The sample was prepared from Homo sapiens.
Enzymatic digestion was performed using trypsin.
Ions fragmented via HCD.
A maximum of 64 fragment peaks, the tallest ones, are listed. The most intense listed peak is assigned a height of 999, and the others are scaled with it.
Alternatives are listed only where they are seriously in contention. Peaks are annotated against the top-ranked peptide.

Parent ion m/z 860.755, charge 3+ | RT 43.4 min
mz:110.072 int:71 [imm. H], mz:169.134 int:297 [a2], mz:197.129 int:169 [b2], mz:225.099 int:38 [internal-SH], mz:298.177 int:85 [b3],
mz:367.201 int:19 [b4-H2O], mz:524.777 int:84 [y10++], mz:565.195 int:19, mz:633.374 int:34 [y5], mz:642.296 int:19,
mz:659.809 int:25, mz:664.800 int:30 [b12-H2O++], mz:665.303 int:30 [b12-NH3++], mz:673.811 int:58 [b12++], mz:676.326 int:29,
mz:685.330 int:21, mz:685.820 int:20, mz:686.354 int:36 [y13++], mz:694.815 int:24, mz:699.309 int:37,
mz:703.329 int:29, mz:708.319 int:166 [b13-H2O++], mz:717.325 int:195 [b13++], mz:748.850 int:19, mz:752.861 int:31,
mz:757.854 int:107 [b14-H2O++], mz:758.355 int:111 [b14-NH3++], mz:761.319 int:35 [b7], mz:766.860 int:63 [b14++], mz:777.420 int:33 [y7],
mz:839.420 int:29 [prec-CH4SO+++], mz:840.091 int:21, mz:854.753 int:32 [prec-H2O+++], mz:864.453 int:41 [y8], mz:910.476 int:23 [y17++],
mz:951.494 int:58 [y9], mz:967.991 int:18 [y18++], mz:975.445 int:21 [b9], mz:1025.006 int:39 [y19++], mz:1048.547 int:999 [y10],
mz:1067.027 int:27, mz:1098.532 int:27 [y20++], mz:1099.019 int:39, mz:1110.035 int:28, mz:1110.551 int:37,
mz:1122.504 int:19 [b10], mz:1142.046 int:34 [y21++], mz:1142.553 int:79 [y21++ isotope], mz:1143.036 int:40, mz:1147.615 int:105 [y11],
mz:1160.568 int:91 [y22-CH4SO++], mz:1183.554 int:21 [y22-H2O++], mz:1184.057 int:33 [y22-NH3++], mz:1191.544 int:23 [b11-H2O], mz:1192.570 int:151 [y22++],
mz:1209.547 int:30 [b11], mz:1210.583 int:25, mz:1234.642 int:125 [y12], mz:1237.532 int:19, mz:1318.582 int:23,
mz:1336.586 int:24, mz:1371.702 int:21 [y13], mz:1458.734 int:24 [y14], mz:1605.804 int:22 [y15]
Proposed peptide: PVTSM(+15.99)NDTLFSHSVPSSGSPFITR
Conf.: 99%
Modifications: oxidation on M5 | Elemental formula: C112H174N30O38S | Cleavages seen: 16 of 23 | Observed mass: 2579.243 Da | Residues the ladder does not order: P1-V2, T8-L9, G18-S19, P20-R24